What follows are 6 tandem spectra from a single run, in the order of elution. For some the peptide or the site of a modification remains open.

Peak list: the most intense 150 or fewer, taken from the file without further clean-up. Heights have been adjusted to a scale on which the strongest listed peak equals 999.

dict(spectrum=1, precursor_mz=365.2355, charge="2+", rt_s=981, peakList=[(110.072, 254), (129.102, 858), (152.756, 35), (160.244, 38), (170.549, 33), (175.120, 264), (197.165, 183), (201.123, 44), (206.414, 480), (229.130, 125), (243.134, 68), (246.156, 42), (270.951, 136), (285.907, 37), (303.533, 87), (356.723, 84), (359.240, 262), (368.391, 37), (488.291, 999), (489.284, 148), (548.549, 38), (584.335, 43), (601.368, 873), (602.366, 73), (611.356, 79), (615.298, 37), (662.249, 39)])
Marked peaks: none made
Match: unknown

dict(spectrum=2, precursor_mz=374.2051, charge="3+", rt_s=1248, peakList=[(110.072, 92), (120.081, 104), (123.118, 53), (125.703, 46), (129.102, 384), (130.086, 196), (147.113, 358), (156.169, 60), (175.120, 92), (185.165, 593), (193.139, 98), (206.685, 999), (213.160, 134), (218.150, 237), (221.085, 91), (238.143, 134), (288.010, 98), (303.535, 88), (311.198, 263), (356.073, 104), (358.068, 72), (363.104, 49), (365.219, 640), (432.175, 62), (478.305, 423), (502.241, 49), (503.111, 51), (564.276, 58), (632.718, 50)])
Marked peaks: none made
Match: unknown

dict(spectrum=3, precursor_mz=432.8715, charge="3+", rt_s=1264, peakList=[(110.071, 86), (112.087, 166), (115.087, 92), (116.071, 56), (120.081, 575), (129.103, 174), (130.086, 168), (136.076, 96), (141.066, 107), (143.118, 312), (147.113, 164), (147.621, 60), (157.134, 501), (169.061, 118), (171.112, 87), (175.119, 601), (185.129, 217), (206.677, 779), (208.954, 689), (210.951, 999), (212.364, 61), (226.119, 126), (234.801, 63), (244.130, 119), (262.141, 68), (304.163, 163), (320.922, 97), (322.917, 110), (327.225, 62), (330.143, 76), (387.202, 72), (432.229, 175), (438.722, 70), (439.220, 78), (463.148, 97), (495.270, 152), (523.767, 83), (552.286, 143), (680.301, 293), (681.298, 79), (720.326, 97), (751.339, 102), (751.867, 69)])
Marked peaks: none made
Match: no confident match

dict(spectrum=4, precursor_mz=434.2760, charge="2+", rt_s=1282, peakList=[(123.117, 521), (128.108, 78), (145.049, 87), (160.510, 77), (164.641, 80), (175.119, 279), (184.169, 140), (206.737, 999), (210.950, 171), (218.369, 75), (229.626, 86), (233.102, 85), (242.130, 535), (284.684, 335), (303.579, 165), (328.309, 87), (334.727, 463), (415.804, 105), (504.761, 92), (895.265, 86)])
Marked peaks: none made
Match: not identified

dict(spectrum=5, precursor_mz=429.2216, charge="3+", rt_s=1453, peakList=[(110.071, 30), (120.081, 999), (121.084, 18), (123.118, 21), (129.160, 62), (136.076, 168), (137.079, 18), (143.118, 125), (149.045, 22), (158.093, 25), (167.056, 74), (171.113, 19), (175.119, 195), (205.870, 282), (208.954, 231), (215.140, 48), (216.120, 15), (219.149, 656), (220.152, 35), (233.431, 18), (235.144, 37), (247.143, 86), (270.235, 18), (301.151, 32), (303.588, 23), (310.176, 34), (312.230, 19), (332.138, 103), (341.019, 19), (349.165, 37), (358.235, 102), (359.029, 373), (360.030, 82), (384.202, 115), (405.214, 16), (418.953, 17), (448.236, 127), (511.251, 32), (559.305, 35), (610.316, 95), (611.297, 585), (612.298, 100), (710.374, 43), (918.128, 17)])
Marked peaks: none made
Match: no reliable match

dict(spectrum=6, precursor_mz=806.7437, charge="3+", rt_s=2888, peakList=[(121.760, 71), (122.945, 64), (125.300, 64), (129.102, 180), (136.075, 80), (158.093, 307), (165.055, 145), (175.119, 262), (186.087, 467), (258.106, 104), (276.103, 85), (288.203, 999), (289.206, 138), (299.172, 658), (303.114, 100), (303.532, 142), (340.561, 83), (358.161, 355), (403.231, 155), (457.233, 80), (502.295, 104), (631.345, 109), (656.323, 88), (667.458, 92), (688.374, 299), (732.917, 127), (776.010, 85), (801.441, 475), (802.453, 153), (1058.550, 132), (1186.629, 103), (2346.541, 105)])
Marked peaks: none made
Match: unassigned

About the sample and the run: The sample under study is from Pyrococcus furiosus. His-tag pulldown on MagneHis beads from lysed cells, acetone precipitation, SDS-PAGE with 23 gel slices, in-gel trypsin digestion, C18 nanoLC, Q Exactive HF DDA Top30; Mascot-merged results per lane. The sample: material: His-tag affinity eluate from cell lysate; genotype: His-tagged rpoD (RNA polymerase subunit D); treatment: pulldown bait: His-tagged RNA polymerase; time: 12 hours growth; medium: half-strength SME with yeast extract, peptone, pyruvate; setting: 95 °C, anaerobic. Protein cleavage by trypsin. These spectra were measured on Q Exactive HF.